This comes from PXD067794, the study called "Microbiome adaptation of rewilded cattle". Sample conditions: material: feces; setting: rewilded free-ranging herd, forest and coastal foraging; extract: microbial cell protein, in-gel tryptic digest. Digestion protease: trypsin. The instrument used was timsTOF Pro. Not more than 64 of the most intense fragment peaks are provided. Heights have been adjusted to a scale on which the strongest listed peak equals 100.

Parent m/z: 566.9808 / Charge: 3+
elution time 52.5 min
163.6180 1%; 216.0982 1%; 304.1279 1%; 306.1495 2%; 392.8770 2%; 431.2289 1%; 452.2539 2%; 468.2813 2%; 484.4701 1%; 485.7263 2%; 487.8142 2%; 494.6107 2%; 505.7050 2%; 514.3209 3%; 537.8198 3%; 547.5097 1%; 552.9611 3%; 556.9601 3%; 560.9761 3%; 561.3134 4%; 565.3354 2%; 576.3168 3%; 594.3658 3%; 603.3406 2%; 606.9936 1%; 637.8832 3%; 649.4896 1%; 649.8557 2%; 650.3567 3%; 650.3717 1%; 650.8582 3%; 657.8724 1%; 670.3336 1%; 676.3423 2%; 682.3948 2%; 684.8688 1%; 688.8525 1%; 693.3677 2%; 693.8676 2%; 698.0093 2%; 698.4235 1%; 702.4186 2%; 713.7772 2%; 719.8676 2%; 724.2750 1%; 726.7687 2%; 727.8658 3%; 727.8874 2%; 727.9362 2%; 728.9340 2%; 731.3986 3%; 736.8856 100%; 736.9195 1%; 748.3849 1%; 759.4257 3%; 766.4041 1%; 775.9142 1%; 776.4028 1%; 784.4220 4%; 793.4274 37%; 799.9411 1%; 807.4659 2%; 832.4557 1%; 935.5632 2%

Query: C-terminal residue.
Lysine [K].

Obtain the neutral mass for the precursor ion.
It is 1697.921 Da, since (m/z − 1.00728) × 3 gives that value.

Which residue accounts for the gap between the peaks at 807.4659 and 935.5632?
Observed 128.0973, residue mass 128.0950, matched to lysine (K).

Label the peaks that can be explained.
y4 452.2539
y5 +L 565.3354
y7 +EL 807.4659
y8 +K 935.5632
y8++ 468.2813
y10++ +TD 576.3168
y11++ +F 649.8557
y12++ +S 693.3677
y13++ +S 736.8856
y14++ +L 793.4274
y12-NH3++ 684.8688
y13-H2O++ 727.8874
y14-H2O++ 784.4220
b12-H2O++ 650.8582
precursor-H2O+++ 560.9761
precursor-NH3+++ 561.3134
y11++ M+1 650.3567
y12++ M+1 693.8676

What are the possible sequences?
ILSSFTDKELLAYAK, 99%

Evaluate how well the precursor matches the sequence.
-2.0 ppm, based on a calculated m/z of 566.9819.

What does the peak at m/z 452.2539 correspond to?
Assignment for m/z 452.2539: y4, i.e. the last 4 residues (AYAK), charge 1+.